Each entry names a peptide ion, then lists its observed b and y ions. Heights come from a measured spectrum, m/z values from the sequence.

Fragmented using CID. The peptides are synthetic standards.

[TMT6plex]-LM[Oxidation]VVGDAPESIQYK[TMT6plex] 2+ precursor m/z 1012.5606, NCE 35
343.254 7 b1
376.276 10 y1
490.290 6 b2
539.339 12 y2
547.308 1 y7++
589.358 8 b3
667.398 14 y3
668.851 4 y10++
688.427 12 b4
745.448 3 b5
780.482 5 y4
860.475 63 b6
867.514 31 y5
931.512 21 b7
996.556 3 y6
1093.609 47 y7
1157.607 4 b9
1164.646 100 y8
1244.639 2 b10
1279.673 7 y9
1336.695 32 y10
1357.724 3 b11
1435.763 15 y11
1485.782 4 b12
1534.831 7 y12
1648.845 5 b13
1681.867 3 y13

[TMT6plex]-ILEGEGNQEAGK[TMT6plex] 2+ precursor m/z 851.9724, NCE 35
343.254 48 b1
376.276 13 y1
433.297 32 y2
456.338 42 b2
504.334 53 y3
585.381 75 b3
633.377 27 y4
642.402 17 b4
680.849 3 y11++
761.435 13 y5
771.445 57 b5
828.466 18 b6
875.478 12 y6
932.500 74 y7
942.509 19 b7
1061.542 14 y8
1070.568 18 b8
1118.564 100 y9
1199.611 39 b9
1247.607 36 y10
1270.648 19 b10
1327.669 10 b11
1360.691 60 y11

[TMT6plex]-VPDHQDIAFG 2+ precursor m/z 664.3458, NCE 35
329.239 2 b1
403.722 5 b5++
461.235 36 b6++
517.777 43 b7++
541.318 4 b3
553.296 100 b8++
626.830 35 b9++
650.314 3 y6
678.377 4 b4
787.373 2 y7
806.436 2 b5
921.463 2 b6
999.453 1 y9
1034.547 1 b7
1105.584 1 b8

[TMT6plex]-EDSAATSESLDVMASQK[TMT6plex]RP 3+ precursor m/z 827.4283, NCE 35
272.172 2 y2
315.218 1 y3++
359.213 10 b1
379.248 2 y4++
422.764 4 y5++
458.282 4 y6++
474.240 44 b2
523.803 8 y7++
561.272 12 b3
573.337 94 y8++
629.430 6 y3
630.850 12 y9++
632.309 23 b4
687.392 8 y10++
703.346 28 b5
730.908 28 y11++
757.488 10 y4
795.430 81 y12++
804.394 23 b6
838.946 6 y13++
844.520 16 y5
889.469 19 y14++
891.426 11 b7
915.557 23 y6
924.988 20 y15++
960.507 13 y16++
1004.023 100 y17++
1020.468 22 b8
1046.598 21 y7
1061.536 23 y18++
1105.057 14 b17++
1107.500 11 b9
1145.666 19 y8
1183.107 2 b18++
1220.584 2 b10
1260.693 10 y9
1335.611 48 b11
1373.777 3 y10
1434.680 2 b12
1460.809 3 y11
1565.720 2 b13
1589.852 1 y12
1636.757 2 b14
1676.884 2 y13
1777.932 2 y14
1848.969 1 y15
1851.848 3 b16

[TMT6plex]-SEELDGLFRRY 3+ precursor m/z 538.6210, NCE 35
406.232 100 y6++
446.245 3 b2
463.746 1 y7++
520.288 14 y8++
575.287 11 b3
584.809 3 y9++
638.840 2 b9++
688.371 2 b4
803.398 36 b5
860.420 3 b6

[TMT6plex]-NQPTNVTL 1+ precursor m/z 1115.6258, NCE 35
344.213 6 b1
472.272 37 b2
569.324 2 b3
644.361 4 y6
670.372 8 b4
772.420 2 y7
784.415 61 b5
883.484 100 b6
984.531 51 b7

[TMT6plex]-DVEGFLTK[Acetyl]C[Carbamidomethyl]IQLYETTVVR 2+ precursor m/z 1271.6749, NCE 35
373.256 2 y3
444.266 23 b2
474.303 18 y4
573.308 64 b3
575.351 27 y5
630.330 56 b4
661.337 5 b9++
691.361 7 y11++
704.394 28 y6
717.879 4 b10++
776.414 8 y12++
777.398 93 b5
826.937 13 y13++
838.450 25 b12++
867.457 52 y7
883.479 7 y14++
890.482 100 b6
919.982 12 b13++
957.014 12 y15++
980.541 47 y8
984.503 9 b14++
985.524 14 y16++
991.530 52 b7
1035.027 8 b15++
1050.046 11 y17++
1085.551 18 b16++
1099.580 11 y18++
1108.600 68 y9
1135.085 19 b17++
1161.635 47 b8
1184.619 14 b18++
1221.684 66 y10
1321.666 29 b9
1381.714 84 y11
1434.750 30 b10
1551.820 46 y12
1562.809 40 b11
1652.868 72 y13
1675.893 29 b12
1765.952 37 y14
1838.956 12 b13
1913.020 7 y15
1967.999 10 b14
1970.042 43 y16

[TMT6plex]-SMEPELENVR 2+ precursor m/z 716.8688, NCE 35
274.187 1 y2
315.682 1 y5++
317.202 10 b1
388.230 17 y3
428.730 2 y7++
448.243 16 b2
517.273 4 y4
558.771 2 y9++
577.285 82 b3
630.357 53 y5
674.338 3 b4
759.400 2 y6
803.381 52 b5
856.452 100 y7
916.465 21 b6
985.495 10 y8
1045.507 30 b7
1116.535 19 y9
1159.550 13 b8
1258.619 14 b9

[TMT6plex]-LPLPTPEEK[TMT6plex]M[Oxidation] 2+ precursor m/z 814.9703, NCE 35
343.254 64 b1
440.307 19 b2
523.311 5 y2
538.778 21 y7++
553.391 33 b3
595.320 2 y8++
643.847 20 y9++
650.444 2 b4
652.354 5 y3
732.447 33 b9++
751.492 26 b5
781.396 5 y4
878.449 19 y5
977.587 7 b7
979.497 2 y6
1076.550 42 y7
1106.630 9 b8
1189.634 3 y8
1286.686 100 y9

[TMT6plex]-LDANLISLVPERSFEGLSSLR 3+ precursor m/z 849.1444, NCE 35
288.203 1 y2
343.254 8 b1
375.235 1 y3
458.281 37 b2
462.267 3 y4
529.318 6 b3
575.351 1 y5
576.312 32 y10++
632.373 45 y6
640.833 1 y11++
643.361 32 b4
689.360 19 y12++
738.894 6 y13++
756.445 35 b5
761.415 5 y7
775.959 7 b12++
795.436 6 y14++
819.475 3 b13++
838.952 10 y15++
869.529 14 b6
893.009 2 b14++
895.494 11 y16++
908.484 5 y8
952.036 8 y17++
956.561 13 b7
957.530 60 b15++
986.041 11 b16++
995.516 14 y9
1009.057 12 y18++
1042.583 11 b17++
1044.576 100 y19++
1069.646 11 b8
1086.099 10 b18++
1102.089 42 y20++
1129.615 17 b19++
1151.617 3 y10
1168.714 24 b9
1186.157 16 b20++
1377.712 4 y12
1394.809 6 b11
1914.053 1 b15

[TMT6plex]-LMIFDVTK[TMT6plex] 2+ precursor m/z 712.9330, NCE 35
343.254 32 b1
376.276 20 y1
474.295 54 b2
476.289 1 y6++
477.323 28 y2
576.392 100 y3
587.379 49 b3
691.419 39 y4
734.447 16 b4
838.487 61 y5
849.474 97 b5
948.543 17 b6
951.571 35 y6
1049.590 10 b7
1082.612 42 y7

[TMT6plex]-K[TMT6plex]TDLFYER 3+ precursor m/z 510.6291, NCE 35
175.119 10 y1
294.218 3 b1++
344.742 2 b2++
402.255 100 b3++
458.797 11 b4++
467.225 1 y3
532.331 32 b5++
614.293 38 y4
678.384 81 b7++
688.476 34 b2
727.377 37 y5
842.404 1 y6
943.452 3 y7

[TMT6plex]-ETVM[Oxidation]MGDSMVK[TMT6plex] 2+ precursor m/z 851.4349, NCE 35
376.276 22 y1
460.260 11 b2
559.329 22 b3
693.417 100 y4
706.364 11 b4
865.465 11 y6
996.506 11 y7
1009.453 44 b7
1326.594 11 b10

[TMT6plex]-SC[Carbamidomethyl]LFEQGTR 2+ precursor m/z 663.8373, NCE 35
276.167 1 y2
317.202 11 b1
333.188 5 y3
425.725 3 y7++
461.247 67 y4
477.233 18 b2
590.317 32 b3
737.358 50 y6
850.442 12 y7
866.428 100 b5
994.487 26 b6
1010.472 22 y8
1051.508 8 b7
1152.556 19 b8